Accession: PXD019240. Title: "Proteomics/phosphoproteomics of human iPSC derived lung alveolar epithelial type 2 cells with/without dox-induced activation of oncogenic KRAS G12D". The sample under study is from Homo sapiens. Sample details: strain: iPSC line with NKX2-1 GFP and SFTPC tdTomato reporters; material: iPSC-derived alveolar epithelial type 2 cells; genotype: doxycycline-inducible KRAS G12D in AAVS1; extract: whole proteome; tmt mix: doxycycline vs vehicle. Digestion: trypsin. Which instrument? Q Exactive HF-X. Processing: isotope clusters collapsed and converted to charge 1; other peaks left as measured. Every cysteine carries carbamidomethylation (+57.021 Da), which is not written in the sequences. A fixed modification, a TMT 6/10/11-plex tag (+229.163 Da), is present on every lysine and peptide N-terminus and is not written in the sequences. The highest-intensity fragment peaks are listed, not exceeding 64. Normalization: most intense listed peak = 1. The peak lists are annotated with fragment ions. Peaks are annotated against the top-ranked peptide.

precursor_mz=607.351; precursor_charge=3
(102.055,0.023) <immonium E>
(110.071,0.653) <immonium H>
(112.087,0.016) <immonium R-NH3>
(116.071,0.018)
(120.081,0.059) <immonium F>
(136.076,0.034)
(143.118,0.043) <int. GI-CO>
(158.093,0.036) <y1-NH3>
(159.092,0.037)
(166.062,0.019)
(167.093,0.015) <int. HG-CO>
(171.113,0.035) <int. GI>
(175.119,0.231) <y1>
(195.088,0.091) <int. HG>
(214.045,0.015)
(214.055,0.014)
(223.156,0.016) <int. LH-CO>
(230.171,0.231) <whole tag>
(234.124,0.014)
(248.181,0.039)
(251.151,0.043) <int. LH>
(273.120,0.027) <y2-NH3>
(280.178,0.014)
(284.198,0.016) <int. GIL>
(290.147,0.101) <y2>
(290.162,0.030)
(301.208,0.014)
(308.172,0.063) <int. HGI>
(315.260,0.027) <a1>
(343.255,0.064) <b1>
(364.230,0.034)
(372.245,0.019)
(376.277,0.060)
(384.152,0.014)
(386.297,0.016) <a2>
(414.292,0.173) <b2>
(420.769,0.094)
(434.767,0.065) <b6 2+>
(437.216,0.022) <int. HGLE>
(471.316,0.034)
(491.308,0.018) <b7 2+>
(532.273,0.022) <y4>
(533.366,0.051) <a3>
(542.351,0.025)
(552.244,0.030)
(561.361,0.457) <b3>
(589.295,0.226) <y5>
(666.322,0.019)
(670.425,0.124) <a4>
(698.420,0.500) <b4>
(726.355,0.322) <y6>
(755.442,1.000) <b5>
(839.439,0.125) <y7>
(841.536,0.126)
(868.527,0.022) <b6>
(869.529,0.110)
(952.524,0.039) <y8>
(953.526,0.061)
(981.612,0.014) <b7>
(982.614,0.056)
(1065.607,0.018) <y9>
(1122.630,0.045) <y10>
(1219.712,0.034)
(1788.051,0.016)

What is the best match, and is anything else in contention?
LAFHGILLHGLEDR (99%)

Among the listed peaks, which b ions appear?
b1, b2, b3, b4, b5, b6 and b7.

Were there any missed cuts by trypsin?
Zero missed sites.

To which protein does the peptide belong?
Selenocysteine-specific elongation factor (EEFSEC, P57772), residues 444 to 457.